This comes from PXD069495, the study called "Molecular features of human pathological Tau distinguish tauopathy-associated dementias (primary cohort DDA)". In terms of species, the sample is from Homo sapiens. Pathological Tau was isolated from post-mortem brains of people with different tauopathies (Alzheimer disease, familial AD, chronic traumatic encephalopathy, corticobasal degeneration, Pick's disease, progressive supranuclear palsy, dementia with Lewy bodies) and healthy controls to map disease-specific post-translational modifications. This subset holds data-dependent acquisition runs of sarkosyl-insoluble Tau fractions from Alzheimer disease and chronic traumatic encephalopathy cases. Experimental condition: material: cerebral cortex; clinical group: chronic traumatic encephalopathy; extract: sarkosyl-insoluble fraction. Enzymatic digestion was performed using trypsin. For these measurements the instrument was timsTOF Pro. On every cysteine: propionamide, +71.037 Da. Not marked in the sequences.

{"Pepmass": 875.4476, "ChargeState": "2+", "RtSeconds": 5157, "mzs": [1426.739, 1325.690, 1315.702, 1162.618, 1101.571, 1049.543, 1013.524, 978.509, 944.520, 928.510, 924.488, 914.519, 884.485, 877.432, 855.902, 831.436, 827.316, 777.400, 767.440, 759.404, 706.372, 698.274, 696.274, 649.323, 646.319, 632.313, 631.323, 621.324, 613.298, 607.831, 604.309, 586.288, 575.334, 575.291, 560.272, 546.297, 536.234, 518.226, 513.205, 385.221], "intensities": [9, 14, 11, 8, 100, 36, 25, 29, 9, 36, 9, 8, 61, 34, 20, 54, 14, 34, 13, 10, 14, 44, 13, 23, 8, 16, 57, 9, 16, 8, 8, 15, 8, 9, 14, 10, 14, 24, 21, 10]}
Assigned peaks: 575.334: y4 | 1101.571: y9 | 607.831: y10 2+ | 1315.702: y11 | 536.234: b5 | 649.323: b6 | 1426.739: y12-H2O | 518.226: b5-H2O | 621.324: a6
Hits: {"ASFETLPNISDLCLR": 0.90}
Modifications: only the fixed ones | Chemical formula: C76H124N20O25S | Calculated mass: 1748.8767 Da | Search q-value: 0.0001 | Protein's organism: Homo sapiens | Neutral mass: 1748.881 Da | Stretches of unproven order: A1-E4, P7-D11, L12-R15